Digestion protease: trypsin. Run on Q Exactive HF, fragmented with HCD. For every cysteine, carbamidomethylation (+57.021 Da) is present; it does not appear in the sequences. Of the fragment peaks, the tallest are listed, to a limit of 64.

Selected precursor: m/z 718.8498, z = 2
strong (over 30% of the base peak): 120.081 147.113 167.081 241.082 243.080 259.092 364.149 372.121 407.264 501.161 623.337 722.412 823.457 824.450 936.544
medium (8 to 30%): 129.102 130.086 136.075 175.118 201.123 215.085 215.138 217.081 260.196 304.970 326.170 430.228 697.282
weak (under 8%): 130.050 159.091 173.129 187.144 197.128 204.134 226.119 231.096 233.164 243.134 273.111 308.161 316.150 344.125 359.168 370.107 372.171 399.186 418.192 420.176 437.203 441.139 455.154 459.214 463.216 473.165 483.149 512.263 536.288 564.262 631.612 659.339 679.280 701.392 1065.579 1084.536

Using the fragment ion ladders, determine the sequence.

Precursor record: m/z 718.8498 | charge 2+ | neutral mass 1435.685 Da.

Take water plus a proton (19.018) as the start and read the y series from the C-terminus:
y1 147.113: +128.095 = K
y2 260.196: +113.083 = L/I
y3 407.264: +147.068 = F
y5 623.337: +216.073 = a mass that would fit D + T, or E + S
y6 722.412: +99.075 = V
y7 823.457: +101.045 = T
y8 936.544: +113.087 = L/I
y9 1065.579: +129.035 = E
How far from the last y ion to MH+? 371.11 = an unread stretch

b series, N-terminal residue first, counted from a proton (1.007):
b? 243.080: +242.073 = an unread stretch
b? 372.121: +129.041 = E
b? 501.161: +129.040 = E

Reading, N- to C-terminus: {242.073}EELTV{216.073}FLK (unresolved stretches are given as masses). Read L as L or I.

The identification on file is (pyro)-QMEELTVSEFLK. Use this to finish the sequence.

242.073: (pyro)-QM, 242.073 by calculation
216.073: SE, 216.075 by calculation
Whole peptide: calculated 1435.690 Da, measured 1435.685.

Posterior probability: 99%
Explained peaks: 147.11 is y1; 260.20 is y2; 407.26 is y3; 623.34 is y5; 722.41 is y6; 823.46 is y7; 936.54 is y8; 1065.58 is y9; 243.08 is b2; 372.12 is b3; 501.16 is b4; 129.10 is y1-H2O; 130.09 is y1-NH3; 483.15 is b4-H2O; 697.28 is b6-H2O; 215.09 is a2; 344.13 is a3; 473.17 is a4; 173.13 is internal-TV-CO; 187.14 is internal-LT-CO; 197.13 is internal-LT-H2O; 201.12 is internal-TV; 215.14 is internal-LT; 217.08 is internal-SE; 231.10 is internal-EE-CO; 241.08 is internal-EE-H2O; 243.13 is internal-EL; 259.09 is internal-EE; 316.15 is internal-VSE; 364.15 is internal-SEF; 463.22 is internal-VSEF; 120.08 is imm. F